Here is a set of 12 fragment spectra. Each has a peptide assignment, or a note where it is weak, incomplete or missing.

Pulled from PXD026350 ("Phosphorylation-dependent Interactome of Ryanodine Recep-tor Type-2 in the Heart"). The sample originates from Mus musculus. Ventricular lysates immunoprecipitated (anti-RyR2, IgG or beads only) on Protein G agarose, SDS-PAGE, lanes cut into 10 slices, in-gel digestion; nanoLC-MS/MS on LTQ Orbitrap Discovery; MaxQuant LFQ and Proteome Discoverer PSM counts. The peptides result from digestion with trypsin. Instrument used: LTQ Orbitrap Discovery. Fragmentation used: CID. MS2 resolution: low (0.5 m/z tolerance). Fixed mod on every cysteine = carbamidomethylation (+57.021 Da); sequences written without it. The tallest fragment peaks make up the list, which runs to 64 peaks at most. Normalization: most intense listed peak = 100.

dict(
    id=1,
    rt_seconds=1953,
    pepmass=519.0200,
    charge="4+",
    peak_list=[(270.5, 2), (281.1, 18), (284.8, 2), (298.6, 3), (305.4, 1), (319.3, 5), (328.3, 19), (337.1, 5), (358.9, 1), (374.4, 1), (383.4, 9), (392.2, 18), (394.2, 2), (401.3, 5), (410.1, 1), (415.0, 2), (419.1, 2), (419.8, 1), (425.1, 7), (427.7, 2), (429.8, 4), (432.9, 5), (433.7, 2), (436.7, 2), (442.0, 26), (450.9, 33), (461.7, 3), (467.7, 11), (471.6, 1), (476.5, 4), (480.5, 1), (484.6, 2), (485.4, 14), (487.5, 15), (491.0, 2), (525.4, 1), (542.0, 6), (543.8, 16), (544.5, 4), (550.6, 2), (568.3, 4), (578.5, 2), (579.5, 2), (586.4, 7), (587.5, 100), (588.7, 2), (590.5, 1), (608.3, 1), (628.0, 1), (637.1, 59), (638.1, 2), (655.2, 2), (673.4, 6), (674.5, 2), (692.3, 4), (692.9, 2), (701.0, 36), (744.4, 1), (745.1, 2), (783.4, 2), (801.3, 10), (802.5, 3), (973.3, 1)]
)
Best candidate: RISQTSQVSIDAAHGYSPR (secure)
Backbone bonds with an ion: 8 of 18
Matched peaks: 328.3 -> b(6)-H2O++ | 392.2 -> y(11)+++ or b(7)-H2O++ | 401.3 -> b(7)++ | 425.1 -> y(12)+++ | 429.8 -> y(8)++ | 442.0 -> b(8)-H2O++ | 450.9 -> b(8)++ | 467.7 -> y(13)+++ | 485.4 -> b(4) | 487.5 -> y(9)++ | 542.0 -> b(10)-H2O++ | 543.8 -> y(10)++ | 568.3 -> b(5)-H2O | 586.4 -> b(5) | 587.5 -> y(11)++ | 637.1 -> y(12)++ | 673.4 -> b(6) | 674.5 -> b(6) M+1 | 701.0 -> y(13)++ | 801.3 -> b(7) | 802.5 -> b(7) M+1

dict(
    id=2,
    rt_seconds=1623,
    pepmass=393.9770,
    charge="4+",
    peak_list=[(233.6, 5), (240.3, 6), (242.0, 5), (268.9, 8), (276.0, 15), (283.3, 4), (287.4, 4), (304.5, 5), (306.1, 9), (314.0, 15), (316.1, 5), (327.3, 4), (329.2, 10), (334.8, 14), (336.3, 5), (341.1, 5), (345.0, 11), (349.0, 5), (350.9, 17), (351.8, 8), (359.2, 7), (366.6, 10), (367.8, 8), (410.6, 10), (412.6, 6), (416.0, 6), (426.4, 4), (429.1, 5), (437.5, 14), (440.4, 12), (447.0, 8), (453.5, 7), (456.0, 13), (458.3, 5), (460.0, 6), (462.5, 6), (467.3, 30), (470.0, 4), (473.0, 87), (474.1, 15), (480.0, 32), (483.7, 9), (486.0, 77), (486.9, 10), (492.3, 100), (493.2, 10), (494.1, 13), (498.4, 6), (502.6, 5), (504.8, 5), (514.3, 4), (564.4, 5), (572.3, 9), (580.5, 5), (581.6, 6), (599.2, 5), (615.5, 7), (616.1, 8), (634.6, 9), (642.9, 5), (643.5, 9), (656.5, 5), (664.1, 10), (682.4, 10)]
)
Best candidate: VGSTKVPM(+15.99)TPGVKQK (favoured)
Matched peaks: 345.0 -> b(4) | 456.0 -> b(5)-NH3 | 473.0 -> b(5) or y(13)+++ | 492.3 -> y(14)+++ or y(9)-H2O++ | 572.3 -> b(6)

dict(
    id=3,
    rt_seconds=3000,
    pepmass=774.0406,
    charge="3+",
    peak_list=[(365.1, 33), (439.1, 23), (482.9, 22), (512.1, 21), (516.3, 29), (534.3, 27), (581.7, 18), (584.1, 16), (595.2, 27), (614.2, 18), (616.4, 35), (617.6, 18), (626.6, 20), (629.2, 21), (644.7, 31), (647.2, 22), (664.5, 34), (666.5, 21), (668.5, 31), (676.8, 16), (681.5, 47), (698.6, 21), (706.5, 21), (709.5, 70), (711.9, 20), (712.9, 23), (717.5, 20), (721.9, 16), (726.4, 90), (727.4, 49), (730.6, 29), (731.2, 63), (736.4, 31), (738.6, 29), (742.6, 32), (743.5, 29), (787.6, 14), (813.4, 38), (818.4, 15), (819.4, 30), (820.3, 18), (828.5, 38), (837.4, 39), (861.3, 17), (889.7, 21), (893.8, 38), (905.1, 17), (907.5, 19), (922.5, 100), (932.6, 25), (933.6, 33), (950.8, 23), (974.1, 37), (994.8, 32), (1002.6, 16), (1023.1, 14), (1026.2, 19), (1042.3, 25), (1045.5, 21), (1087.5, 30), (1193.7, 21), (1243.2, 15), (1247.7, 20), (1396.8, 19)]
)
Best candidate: ALGMHETVM(+15.99)EVM(+15.99)VNVLGGGESK (uncertain); or ALGM(+15.99)HETVM(+15.99)EVMVNVLGGGESK (outside chance); or ALGM(+15.99)HETVMEVM(+15.99)VNVLGGGESK (outside chance)
Matched peaks (first sequence): 516.3 -> y(6)-H2O | 534.3 -> y(6) | 647.2 -> y(7) | 681.5 -> b(12)++ | 712.9 -> y(20)+++ | 721.9 -> b(13)-H2O++ | 731.2 -> b(13)++ | 828.5 -> b(15)-H2O++ | 837.4 -> b(15)++ | 893.8 -> b(16)++ | 922.5 -> b(17)++ | 1087.5 -> b(21)++ or a(10)

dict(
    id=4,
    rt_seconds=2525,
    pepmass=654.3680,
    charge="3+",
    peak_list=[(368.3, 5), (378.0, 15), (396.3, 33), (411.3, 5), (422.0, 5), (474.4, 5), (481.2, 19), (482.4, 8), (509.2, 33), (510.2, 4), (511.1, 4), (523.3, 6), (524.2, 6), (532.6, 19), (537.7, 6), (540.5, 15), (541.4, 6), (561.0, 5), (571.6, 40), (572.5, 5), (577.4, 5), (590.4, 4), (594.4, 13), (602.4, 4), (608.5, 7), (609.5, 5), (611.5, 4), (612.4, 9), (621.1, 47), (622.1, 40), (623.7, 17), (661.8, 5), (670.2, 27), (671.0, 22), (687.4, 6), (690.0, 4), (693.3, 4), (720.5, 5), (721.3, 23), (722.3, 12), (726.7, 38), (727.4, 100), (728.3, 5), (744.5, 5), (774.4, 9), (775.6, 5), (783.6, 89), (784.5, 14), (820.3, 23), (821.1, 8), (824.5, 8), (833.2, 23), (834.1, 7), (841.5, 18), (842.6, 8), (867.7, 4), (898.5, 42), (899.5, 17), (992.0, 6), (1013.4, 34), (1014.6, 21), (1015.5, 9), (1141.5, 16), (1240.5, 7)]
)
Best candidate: (-17.03)-QGKVIIVVKDGPGFYTTR (secure)
Backbone bonds with an ion: 10 of 17
Matched peaks: 378.0 -> b(4)-H2O | 396.3 -> b(4) | 481.2 -> a(5) | 509.2 -> b(5) | 510.2 -> b(5) M+1 | 532.6 -> b(10)++ | 561.0 -> b(11)++ | 571.6 -> y(10)++ | 594.4 -> a(6) | 621.1 -> y(11)++ | 670.2 -> y(12)++ or y(5)-NH3 | 687.4 -> y(5) | 721.3 -> b(7) | 722.3 -> b(7) M+1 | 727.4 -> y(13)++ | 744.5 -> y(6) | 774.4 -> y(14)-H2O++ | 783.6 -> y(14)++ | 820.3 -> b(8) | 821.1 -> b(8) M+1 | 833.2 -> y(15)++ | 841.5 -> y(7) | 842.6 -> y(7) M+1 | 898.5 -> y(8) | 899.5 -> y(8) M+1 | 1013.4 -> y(9) | 1014.6 -> y(9) M+1 | 1141.5 -> y(10) | 1240.5 -> y(11)

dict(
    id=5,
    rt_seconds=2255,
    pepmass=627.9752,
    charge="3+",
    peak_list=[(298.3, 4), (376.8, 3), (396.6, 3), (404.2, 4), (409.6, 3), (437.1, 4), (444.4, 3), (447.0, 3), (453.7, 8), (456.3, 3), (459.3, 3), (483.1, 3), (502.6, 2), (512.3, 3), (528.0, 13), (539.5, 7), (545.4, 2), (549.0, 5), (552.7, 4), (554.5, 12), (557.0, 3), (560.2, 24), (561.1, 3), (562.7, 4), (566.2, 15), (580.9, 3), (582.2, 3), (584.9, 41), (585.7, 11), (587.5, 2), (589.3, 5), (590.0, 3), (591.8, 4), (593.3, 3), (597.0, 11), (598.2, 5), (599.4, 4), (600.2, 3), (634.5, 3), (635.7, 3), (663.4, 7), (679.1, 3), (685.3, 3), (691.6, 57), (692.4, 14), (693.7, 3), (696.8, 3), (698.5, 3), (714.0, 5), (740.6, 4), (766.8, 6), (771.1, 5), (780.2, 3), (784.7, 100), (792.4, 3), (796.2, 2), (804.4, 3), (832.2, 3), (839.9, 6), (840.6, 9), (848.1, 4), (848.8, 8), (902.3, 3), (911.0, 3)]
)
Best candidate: ADQWNVNYVETSAKTR (secure)
Backbone bonds with an ion: 8 of 15
Matched peaks: 404.2 -> y(3) | 528.0 -> y(9)++ | 560.2 -> y(14)-H2O+++ | 566.2 -> y(14)+++ | 584.9 -> y(10)++ | 663.4 -> y(6) | 691.6 -> y(12)++ | 784.7 -> y(13)++ | 792.4 -> y(7) | 848.8 -> y(14)++

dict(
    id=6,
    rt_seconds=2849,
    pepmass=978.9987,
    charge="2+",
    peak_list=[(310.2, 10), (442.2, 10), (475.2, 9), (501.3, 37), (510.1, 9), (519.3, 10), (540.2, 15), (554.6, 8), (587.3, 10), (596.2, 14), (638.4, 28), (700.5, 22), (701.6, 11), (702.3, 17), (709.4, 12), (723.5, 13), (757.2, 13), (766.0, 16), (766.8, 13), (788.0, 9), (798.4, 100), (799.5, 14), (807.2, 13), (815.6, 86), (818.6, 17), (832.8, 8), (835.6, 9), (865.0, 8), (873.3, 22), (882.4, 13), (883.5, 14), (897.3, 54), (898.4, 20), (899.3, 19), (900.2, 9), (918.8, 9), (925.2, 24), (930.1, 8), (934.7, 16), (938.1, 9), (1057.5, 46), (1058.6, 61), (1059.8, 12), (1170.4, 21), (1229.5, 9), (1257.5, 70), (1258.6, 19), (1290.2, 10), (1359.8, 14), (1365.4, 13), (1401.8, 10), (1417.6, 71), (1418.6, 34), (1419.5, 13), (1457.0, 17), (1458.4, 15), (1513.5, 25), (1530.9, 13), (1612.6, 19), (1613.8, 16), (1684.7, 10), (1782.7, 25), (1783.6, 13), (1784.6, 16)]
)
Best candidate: VLDVLCSLCVCHGVAVR (secure)
Backbone bonds with an ion: 11 of 16
Matched peaks: 310.2 -> b(3)-H2O | 501.3 -> y(5) | 540.2 -> b(5) | 638.4 -> y(6) | 700.5 -> b(6) or y(12)-H2O++ | 709.4 -> y(12)++ | 766.0 -> y(13)++ | 798.4 -> y(7) | 799.5 -> y(7) M+1 | 815.6 -> y(14)++ | 882.4 -> b(8)-H2O | 897.3 -> y(8) | 898.4 -> y(8) M+1 | 1057.5 -> y(9) | 1170.4 -> y(10) | 1257.5 -> y(11) | 1258.6 -> y(11) M+1 | 1417.6 -> y(12) | 1418.6 -> y(12) M+1 | 1530.9 -> y(13) | 1782.7 -> b(16) | 1783.6 -> b(16) M+1

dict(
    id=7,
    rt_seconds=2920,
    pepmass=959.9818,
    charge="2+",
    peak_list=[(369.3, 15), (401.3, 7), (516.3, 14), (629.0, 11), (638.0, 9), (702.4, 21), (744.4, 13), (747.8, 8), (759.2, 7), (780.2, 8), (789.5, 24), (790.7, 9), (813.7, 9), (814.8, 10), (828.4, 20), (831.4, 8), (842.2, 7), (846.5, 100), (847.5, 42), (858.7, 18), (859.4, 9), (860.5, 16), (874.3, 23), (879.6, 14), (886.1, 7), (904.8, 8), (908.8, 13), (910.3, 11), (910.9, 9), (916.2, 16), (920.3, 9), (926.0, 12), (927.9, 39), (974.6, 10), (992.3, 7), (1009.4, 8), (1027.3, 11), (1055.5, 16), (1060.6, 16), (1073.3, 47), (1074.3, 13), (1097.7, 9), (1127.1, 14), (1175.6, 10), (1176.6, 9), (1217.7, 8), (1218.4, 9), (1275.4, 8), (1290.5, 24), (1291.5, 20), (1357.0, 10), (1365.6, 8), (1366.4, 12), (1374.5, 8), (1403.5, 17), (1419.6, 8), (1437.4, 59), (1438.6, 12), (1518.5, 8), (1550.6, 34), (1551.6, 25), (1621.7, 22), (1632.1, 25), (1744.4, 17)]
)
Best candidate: LLAALM(+15.99)DDDVGSGEDLLR (secure)
Backbone bonds with an ion: 12 of 17
Matched peaks: 369.3 -> b(4) | 401.3 -> y(3) | 516.3 -> y(4) | 702.4 -> y(6) | 744.4 -> b(7) | 789.5 -> y(7) | 828.4 -> y(8)-H2O | 831.4 -> a(8) | 846.5 -> y(8) | 847.5 -> y(8) M+1 | 859.4 -> b(8) | 974.6 -> b(9) | 1055.5 -> b(10)-H2O | 1060.6 -> y(10) | 1073.3 -> b(10) | 1074.3 -> b(10) M+1 | 1175.6 -> y(11) | 1176.6 -> y(11) M+1 | 1217.7 -> b(12) | 1290.5 -> y(12) | 1291.5 -> y(12) M+1 | 1403.5 -> b(14) | 1419.6 -> y(13)-H2O | 1437.4 -> y(13) | 1438.6 -> y(13) M+1 | 1518.5 -> b(15) | 1550.6 -> y(14) | 1551.6 -> y(14) M+1 | 1621.7 -> y(15)

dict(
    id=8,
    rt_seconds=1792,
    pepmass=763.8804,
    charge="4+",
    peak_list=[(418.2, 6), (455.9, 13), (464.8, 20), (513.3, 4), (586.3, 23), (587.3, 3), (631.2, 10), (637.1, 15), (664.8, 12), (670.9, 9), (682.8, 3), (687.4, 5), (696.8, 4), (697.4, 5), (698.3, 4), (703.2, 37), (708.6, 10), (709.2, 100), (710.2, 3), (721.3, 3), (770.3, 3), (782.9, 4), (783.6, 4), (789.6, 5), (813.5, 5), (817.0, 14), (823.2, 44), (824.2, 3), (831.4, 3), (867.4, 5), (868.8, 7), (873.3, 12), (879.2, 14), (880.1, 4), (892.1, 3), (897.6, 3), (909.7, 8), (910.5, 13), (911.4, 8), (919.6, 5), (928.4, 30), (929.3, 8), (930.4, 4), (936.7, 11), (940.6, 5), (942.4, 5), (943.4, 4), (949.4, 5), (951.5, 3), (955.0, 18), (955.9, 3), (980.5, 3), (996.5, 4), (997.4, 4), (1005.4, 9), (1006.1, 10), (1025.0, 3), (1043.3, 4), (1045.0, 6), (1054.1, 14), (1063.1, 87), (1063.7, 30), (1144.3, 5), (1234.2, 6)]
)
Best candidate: NLVSHTHSSTSTKDLQTATDPSGTPAPSSK (secure)
Backbone bonds with an ion: 9 of 29
Matched peaks: 418.2 -> y(4) | 464.8 -> y(10)++ | 586.3 -> y(6) | 587.3 -> y(6) M+1 | 637.1 -> b(18)+++ | 670.9 -> b(19)+++ | 687.4 -> y(7) | 709.2 -> b(20)+++ | 813.5 -> y(9)-H2O | 823.2 -> b(24)+++ | 831.4 -> y(9) | 879.2 -> b(26)+++ | 910.5 -> y(10)-H2O or b(17)-H2O++ | 919.6 -> b(17)++ | 928.4 -> y(10) | 929.3 -> y(10) M+1 | 951.5 -> y(19)++ | 955.0 -> b(18)++ | 1005.4 -> b(19)++ | 1054.1 -> b(20)-H2O++ | 1063.1 -> b(20)++ | 1234.2 -> b(24)++

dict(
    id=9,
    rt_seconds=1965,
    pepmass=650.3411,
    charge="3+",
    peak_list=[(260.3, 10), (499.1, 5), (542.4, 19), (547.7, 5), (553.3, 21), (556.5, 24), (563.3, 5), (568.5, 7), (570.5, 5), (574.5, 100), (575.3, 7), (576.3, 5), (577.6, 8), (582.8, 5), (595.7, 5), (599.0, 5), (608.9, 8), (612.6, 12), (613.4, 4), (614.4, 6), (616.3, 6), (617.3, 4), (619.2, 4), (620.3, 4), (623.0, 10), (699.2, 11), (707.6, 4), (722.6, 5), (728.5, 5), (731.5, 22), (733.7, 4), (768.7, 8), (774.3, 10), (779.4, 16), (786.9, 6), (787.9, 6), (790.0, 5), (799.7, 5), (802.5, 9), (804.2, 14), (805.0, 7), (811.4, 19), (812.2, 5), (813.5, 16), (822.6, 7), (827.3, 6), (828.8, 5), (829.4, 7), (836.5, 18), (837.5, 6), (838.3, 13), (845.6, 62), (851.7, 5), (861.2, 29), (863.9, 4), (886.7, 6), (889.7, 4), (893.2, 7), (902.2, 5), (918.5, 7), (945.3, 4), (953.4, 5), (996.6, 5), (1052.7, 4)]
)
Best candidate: LDVGVRKEVDGM(+15.99)GTSEIK (secure)
Backbone bonds with an ion: 9 of 17
Matched peaks: 260.3 -> y(2) | 499.1 -> b(9)++ | 556.5 -> b(10)++ | 574.5 -> y(16)+++ | 733.7 -> y(13)++ | 768.7 -> b(7) | 802.5 -> y(15)-H2O++ | 811.4 -> y(15)++ | 836.5 -> b(16)-H2O++ | 838.3 -> y(8) | 845.6 -> b(16)++ | 861.2 -> y(16)++ | 902.2 -> b(17)++ | 953.4 -> y(9) | 996.6 -> b(9) | 1052.7 -> y(10)

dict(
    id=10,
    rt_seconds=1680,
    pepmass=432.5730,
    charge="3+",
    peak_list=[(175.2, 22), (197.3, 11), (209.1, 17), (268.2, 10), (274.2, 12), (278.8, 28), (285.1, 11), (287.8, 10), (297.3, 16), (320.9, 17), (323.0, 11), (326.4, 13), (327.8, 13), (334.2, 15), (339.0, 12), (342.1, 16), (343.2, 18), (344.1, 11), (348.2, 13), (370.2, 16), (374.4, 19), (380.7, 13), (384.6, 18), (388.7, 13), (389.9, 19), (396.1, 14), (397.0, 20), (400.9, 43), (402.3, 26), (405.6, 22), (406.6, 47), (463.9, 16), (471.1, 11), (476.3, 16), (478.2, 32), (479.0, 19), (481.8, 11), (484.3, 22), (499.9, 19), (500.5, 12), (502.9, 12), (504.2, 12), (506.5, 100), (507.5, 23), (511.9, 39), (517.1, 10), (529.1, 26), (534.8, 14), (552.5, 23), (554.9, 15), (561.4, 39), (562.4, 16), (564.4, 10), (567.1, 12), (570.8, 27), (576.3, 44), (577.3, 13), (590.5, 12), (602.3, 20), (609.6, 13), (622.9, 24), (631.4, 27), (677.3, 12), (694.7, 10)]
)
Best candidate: QRGPYTYRVR (secure)
Backbone bonds with an ion: 5 of 9
Matched peaks: 175.2 -> y(1) | 274.2 -> y(2) | 285.1 -> b(2) | 342.1 -> b(3) | 478.2 -> y(7)++ | 506.5 -> y(8)++ | 511.9 -> b(8)++ | 561.4 -> b(9)++ | 602.3 -> b(5)

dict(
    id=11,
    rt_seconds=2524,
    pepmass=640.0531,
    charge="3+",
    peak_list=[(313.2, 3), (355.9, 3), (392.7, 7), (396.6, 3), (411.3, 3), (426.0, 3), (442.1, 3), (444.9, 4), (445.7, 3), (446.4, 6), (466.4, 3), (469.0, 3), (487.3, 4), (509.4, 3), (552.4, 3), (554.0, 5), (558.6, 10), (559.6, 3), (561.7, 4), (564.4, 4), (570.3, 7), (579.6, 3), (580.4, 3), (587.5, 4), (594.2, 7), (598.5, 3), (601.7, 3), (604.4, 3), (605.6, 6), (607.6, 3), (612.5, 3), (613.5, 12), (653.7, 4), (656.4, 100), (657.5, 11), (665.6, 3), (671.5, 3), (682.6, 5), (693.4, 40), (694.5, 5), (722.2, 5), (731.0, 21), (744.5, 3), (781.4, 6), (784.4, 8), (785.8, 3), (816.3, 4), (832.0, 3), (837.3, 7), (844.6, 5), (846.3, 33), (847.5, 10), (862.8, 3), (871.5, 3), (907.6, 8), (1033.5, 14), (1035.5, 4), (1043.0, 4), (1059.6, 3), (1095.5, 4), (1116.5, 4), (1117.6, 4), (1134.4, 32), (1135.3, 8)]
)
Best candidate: NIPRLVPGWTKPITIGR (secure)
Backbone bonds with an ion: 7 of 16
Matched peaks: 558.6 -> y(15)-H2O+++ or b(10)-H2O++ | 594.2 -> b(5) | 613.5 -> y(11)++ | 656.4 -> y(6) | 657.5 -> y(6) M+1 | 693.4 -> b(6) | 694.5 -> b(6) M+1 | 784.4 -> y(7) | 846.3 -> y(15)++ | 847.5 -> b(8) | 1033.5 -> b(9) | 1134.4 -> b(10) | 1135.3 -> b(10) M+1

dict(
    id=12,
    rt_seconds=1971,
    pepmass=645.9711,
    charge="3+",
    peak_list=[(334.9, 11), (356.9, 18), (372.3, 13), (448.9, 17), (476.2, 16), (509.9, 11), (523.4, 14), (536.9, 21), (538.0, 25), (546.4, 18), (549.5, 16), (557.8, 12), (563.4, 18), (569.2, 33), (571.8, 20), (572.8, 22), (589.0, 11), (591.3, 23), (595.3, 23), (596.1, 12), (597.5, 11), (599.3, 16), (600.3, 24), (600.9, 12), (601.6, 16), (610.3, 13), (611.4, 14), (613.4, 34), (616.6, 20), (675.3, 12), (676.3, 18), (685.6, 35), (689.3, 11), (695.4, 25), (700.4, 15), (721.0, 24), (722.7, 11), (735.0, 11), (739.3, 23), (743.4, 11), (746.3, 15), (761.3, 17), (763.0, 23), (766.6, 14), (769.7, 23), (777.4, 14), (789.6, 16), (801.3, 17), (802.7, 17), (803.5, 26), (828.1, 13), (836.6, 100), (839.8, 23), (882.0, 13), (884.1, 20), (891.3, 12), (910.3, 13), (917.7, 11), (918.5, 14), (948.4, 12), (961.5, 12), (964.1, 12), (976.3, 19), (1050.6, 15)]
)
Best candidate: TQTKSEDQSQEQVNGEK (favoured)
Matched peaks: 509.9 -> y(9)++ | 546.4 -> y(5) or b(5) | 675.3 -> b(6) | 739.3 -> y(13)++ | 803.5 -> y(7) or y(14)++ | 918.5 -> b(8)